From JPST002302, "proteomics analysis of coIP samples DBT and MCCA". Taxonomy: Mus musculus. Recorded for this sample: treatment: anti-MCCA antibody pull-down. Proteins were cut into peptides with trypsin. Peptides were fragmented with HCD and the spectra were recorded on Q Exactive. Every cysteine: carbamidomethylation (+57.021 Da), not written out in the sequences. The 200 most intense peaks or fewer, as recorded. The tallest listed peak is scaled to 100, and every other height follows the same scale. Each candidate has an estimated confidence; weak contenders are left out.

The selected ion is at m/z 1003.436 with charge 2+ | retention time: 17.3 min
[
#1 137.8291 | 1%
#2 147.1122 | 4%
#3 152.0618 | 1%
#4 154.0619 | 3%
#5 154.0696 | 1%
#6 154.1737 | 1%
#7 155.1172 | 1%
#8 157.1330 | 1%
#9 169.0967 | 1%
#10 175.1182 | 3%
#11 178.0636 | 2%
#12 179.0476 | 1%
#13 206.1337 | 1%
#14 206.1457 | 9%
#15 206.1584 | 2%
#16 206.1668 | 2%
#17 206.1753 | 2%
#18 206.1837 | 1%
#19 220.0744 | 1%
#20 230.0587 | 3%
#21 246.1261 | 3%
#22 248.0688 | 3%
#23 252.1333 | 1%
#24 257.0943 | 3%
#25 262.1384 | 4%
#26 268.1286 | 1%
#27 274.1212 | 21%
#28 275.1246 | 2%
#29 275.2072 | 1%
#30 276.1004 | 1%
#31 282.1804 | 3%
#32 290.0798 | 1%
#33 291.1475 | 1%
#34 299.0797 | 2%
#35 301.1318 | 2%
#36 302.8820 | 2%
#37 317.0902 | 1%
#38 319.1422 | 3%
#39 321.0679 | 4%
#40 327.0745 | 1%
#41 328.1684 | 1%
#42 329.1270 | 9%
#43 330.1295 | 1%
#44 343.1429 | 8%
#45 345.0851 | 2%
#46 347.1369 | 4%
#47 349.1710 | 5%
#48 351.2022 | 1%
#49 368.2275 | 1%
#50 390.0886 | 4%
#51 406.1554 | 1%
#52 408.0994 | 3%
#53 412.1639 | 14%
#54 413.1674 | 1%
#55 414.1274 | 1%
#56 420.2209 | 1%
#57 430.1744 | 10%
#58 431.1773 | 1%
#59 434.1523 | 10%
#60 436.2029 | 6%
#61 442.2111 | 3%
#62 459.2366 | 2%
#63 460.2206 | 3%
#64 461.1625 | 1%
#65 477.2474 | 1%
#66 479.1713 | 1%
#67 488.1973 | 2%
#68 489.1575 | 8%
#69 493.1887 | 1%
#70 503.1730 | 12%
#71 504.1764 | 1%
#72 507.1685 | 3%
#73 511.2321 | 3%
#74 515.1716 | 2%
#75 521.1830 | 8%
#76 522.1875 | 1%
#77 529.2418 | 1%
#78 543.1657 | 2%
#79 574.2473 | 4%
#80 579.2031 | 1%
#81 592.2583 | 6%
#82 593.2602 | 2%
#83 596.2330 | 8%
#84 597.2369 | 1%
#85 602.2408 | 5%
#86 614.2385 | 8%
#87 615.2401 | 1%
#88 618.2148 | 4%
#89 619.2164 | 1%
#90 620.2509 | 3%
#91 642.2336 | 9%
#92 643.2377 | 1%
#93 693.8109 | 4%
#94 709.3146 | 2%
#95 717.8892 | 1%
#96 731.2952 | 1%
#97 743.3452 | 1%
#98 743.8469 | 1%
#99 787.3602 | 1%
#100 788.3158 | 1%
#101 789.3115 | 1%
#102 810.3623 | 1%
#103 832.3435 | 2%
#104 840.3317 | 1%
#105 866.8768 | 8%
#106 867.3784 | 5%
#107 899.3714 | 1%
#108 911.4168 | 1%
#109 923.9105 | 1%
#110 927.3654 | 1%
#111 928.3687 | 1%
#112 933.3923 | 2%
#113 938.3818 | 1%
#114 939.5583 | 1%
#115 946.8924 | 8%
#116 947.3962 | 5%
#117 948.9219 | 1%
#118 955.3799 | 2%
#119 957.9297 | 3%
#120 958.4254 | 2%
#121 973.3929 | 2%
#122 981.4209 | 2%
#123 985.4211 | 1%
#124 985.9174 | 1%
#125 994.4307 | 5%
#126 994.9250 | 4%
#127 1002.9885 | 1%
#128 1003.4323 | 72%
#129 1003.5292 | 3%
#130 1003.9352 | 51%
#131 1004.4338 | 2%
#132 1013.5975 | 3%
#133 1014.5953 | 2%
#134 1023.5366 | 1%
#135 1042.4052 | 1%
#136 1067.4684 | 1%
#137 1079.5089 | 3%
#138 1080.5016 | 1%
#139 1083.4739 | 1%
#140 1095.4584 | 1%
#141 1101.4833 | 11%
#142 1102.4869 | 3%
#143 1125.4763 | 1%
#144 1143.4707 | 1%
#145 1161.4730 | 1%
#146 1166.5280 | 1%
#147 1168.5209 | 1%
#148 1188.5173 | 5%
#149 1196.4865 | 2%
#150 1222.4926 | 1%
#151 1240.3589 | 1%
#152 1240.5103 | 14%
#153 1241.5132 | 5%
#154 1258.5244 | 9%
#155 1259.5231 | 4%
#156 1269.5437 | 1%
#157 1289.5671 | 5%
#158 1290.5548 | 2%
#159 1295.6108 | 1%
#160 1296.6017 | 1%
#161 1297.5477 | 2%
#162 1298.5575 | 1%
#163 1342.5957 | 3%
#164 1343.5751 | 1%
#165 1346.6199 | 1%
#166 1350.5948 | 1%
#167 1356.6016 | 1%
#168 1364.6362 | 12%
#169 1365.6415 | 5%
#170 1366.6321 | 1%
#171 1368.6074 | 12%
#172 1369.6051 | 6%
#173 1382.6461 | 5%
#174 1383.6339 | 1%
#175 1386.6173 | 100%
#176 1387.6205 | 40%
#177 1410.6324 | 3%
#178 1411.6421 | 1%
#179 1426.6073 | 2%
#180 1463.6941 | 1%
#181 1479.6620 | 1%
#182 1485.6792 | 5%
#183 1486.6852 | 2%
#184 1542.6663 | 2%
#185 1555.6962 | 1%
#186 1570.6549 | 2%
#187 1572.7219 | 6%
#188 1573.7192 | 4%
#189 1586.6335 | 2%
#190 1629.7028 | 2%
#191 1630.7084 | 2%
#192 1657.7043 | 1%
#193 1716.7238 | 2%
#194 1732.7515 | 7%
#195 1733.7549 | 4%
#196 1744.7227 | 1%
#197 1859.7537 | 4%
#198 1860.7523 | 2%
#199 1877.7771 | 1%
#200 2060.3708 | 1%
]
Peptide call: no peptide assigned
Measured neutral mass: 2004.857 Da